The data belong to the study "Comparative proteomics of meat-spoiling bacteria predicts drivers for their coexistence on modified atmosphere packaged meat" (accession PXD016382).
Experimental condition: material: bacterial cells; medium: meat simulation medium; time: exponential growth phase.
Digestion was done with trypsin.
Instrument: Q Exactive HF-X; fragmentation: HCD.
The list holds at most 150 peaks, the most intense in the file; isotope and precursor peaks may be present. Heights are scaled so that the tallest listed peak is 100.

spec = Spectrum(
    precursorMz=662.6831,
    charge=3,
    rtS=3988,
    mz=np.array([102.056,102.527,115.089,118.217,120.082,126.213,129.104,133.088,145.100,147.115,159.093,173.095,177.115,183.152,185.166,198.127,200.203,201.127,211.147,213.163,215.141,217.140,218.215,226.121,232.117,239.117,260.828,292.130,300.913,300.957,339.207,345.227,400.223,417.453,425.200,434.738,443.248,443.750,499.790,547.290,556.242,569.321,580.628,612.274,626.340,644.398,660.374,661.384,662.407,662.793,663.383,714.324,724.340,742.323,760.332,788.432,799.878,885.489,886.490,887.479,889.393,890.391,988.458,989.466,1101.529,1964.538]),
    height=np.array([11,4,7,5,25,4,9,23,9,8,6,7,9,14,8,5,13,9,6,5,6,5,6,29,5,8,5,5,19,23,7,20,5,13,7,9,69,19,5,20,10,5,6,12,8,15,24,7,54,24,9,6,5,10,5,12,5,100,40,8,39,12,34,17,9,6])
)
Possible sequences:
1. THWMWFVLPQLSDLGR [0.99]
Mods: none; Monoisotopic mass: 1984.9982 Da; Bonds covered: 11 of 15; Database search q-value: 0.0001; Protein: DUF1810 family protein (KII88_08590, A0AB35G1K8); Location: 203-218; Organism: Leuconostoc gelidum; Precursor neutral mass: 1985.027 Da; Order taken from the database: T1-H2, S12-D13, L14-R16
Peak annotations: y3 = 345.227 | y5 = 547.290 | y6 = 660.374 | y7 = 788.432 | y8 = 885.489 | y8^2 = 443.248 | y9^2 = 499.790 | b2 = 239.117 | b3 = 425.200 | b4 = 556.242 | b5 = 742.323 | b6 = 889.393 | b7 = 988.458 | y8-NH3^2 = 434.738 | a5 = 714.324 | int(LP-CO) = 183.152 | int(VL-CO) = 185.166 | int(PQ-CO) = 198.127 | int(LS) = 201.127 | int(LP) = 211.147 | int(VL) = 213.163 | int(PQ) = 226.121 | int(LPQ) = 339.207 | imm. F = 120.082 | imm. W = 159.093 | y8^2+i = 443.750 | y8+i = 886.490 | b6+i = 890.391 | b7+i = 989.466